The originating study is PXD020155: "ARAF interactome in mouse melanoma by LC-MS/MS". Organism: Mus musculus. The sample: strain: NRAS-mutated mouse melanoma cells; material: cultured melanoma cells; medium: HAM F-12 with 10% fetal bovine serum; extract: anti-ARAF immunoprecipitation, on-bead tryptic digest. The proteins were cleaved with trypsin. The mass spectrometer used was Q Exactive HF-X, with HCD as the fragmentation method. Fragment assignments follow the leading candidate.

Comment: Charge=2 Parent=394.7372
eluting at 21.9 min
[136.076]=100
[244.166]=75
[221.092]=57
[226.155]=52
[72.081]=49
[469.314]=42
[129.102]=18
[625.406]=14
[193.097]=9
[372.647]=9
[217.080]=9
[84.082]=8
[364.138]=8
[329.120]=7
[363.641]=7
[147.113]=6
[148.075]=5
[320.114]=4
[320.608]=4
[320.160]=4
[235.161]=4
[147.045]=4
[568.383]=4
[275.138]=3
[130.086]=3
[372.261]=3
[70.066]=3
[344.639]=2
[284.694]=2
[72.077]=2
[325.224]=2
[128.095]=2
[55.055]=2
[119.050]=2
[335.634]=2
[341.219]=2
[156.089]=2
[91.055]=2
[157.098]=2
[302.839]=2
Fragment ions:
- y(1) +K, 147.11
- y(2) +P, 244.17
- y(3) +K, 372.26
- y(4) +P, 469.31
- y(4)^2+, 235.16
- y(5) +V, 568.38
- y(5)^2+, 284.69
- y(6) +G, 625.41
- b(2) +YG, 221.09
- b(3) +V, 320.16
- y(1)-H2O, 129.10
- y(1)-NH3, 130.09
- y(2)-H2O, 226.16
- a(2), 193.10
- internal-GV, 157.10
- internal-VPK, 325.22
- Imm-P, 70.07
- Imm-V, 72.08
- Imm-K-NH3, 84.08
- Imm-Y, 136.08
Match: YGVPKPK 99%
Elemental formula: C38H61N9O9; Intensity explained: 85%; Cleavages seen: 6 of 6; Protein: HECT domain E3 ubiquitin protein ligase 4 (Hectd4, E9Q2E4); Observed mass: 787.460 Da